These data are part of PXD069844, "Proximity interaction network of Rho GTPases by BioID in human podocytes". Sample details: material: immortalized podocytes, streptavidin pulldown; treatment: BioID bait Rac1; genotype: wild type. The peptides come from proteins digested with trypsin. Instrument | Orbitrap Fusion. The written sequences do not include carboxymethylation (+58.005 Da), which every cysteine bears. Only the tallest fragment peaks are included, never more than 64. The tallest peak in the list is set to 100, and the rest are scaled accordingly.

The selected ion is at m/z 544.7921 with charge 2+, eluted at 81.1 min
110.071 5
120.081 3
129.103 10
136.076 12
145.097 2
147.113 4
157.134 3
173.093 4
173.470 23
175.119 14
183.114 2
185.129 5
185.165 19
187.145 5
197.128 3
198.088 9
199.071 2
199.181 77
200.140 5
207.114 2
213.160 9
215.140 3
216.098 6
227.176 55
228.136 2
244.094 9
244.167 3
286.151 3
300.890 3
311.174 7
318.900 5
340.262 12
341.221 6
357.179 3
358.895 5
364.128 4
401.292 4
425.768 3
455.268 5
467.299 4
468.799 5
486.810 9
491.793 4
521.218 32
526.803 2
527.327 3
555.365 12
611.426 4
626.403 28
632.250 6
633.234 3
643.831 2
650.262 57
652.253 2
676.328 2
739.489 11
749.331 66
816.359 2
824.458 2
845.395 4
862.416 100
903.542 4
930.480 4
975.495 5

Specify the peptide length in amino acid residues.
Its length is 9 residues.

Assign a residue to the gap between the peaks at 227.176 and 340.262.
gap=113.086; residue=leucine or isoleucine (L/I); residue mass=113.084

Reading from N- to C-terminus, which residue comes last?
Arginine (R)

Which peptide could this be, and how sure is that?
LIIVEGCQR
Estimated confidence: 0.99

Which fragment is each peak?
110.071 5 unassigned
120.081 3 unassigned
129.103 10 unassigned
136.076 12 unassigned
145.097 2 unassigned
147.113 4 unassigned
157.134 3 unassigned
173.093 4 unassigned
173.470 23 unassigned
175.119 14 y1
183.114 2 unassigned
185.129 5 unassigned
185.165 19 int IV-CO
187.145 5 unassigned
197.128 3 unassigned
198.088 9 unassigned
199.071 2 unassigned
199.181 77 a2
200.140 5 unassigned
207.114 2 unassigned
213.160 9 int IV
215.140 3 unassigned
216.098 6 unassigned
227.176 55 b2
228.136 2 unassigned
244.094 9 unassigned
244.167 3 unassigned
286.151 3 y2-NH3
300.890 3 unassigned
311.174 7 unassigned
318.900 5 unassigned
340.262 12 b3
341.221 6 unassigned
357.179 3 unassigned
358.895 5 unassigned
364.128 4 unassigned
401.292 4 unassigned
425.768 3 unassigned
455.268 5 unassigned
467.299 4 unassigned
468.799 5 unassigned
486.810 9 unassigned
491.793 4 unassigned
521.218 32 y4
526.803 2 unassigned
527.327 3 unassigned
555.365 12 unassigned
611.426 4 unassigned
626.403 28 unassigned
632.250 6 y5-H2O
633.234 3 y5-NH3
643.831 2 unassigned
650.262 57 y5
652.253 2 unassigned
676.328 2 unassigned
739.489 11 unassigned
749.331 66 y6
816.359 2 unassigned
824.458 2 unassigned
845.395 4 y7-NH3
862.416 100 y7
903.542 4 unassigned
930.480 4 unassigned
975.495 5 y8

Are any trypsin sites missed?
Zero missed sites.

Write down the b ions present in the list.
b2 and b3.

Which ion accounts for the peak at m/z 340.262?
The ion observed at m/z 340.262 is b3. It represents the first 3 residues (LII), charge 1+.